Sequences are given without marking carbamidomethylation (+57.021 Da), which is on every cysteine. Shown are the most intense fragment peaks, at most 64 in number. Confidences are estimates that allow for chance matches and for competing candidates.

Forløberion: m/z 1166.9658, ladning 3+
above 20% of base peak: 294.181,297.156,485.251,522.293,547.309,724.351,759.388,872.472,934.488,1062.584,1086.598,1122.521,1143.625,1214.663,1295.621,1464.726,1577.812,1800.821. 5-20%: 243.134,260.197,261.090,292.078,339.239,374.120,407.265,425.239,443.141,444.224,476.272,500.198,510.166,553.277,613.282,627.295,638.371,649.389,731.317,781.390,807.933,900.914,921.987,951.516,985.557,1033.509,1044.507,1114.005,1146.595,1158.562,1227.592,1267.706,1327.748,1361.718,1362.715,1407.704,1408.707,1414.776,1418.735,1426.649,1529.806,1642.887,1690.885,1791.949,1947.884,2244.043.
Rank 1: LEPPVLDSDPLKPMAGPVLDSLAGTLLPDASELK, 90%
Formula: C157H260N36O51S; Calculated mass: 3497.8579 Da; Precursor error: +5.1 ppm; Backbone bonds with an ion: 15 of 33; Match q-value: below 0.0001
Marked peaks:
* 260.20 = y2
* 476.27 = y4
* 547.31 = y5
* 759.39 = y7
* 872.47 = y8
* 985.56 = y9
* 1086.60 = y10
* 1143.63 = y11
* 1214.66 = y12
* 1327.75 = y13
* 1414.78 = y14
* 1529.81 = y15
* 1642.89 = y16
* 243.13 = b2
* 649.39 = b6
* 294.18 = internal PPV
* 339.24 = internal PLK
* 407.27 = internal PPVL
* 425.24 = internal PVLD
* 500.20 = internal PDASE
* 522.29 = internal PPVLD
* 553.28 = internal PMAGPV
* 613.28 = internal PDASEL
* 627.30 = internal PVLDSD
* 638.37 = internal PLKPMA

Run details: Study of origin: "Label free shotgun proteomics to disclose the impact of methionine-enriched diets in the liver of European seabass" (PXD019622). The biological source of the sample is Dicentrarchus labrax. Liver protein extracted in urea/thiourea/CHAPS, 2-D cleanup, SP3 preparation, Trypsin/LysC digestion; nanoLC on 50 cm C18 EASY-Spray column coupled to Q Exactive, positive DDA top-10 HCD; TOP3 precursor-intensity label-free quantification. Sample conditions: material: liver; time: 85 days of feeding. The proteins had been digested by trypsin. The data come from Q Exactive.